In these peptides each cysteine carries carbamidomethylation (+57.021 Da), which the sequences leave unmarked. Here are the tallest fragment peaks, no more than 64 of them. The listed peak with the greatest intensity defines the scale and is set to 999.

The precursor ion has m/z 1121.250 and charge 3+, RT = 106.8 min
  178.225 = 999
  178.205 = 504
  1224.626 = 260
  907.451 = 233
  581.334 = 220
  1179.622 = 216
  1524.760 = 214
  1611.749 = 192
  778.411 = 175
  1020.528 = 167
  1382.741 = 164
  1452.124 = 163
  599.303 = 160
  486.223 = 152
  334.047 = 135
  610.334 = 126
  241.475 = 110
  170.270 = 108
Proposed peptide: LDEQLPK(gg)QIPFTILSGDQGFLELENQFK
Confidence: 90%
Next best: none close
Formula: C153H237N37O48 | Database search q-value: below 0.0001 | Protein: E3 SUMO-protein ligase ZNF451 (ZNF451, Q9Y4E5) | Location: 965-992 | Order not shown by the fragments: L1-Q4, P6-I9, P10-L14, G16-Q18, G19-F20, L23-K28
Peaks accounted for: y6 (778.41), y7 (907.45), y8 (1020.53), y10 (1224.63), y13 (1524.76), y14 (1611.75), b4 (486.22), b5 (599.30), b9 (1179.62)

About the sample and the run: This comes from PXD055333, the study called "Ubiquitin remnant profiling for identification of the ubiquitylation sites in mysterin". Material from Homo sapiens was analysed. Sample conditions: strain: HEK293T; material: cells; genotype: mysterin RING finger mutant (H4014N) overexpression; extract: K-ε-GG ubiquitin remnant peptide enrichment. The enzyme used for digestion was trypsin. Fragmentation was carried out by HCD, with Orbitrap Fusion Lumos as the instrument.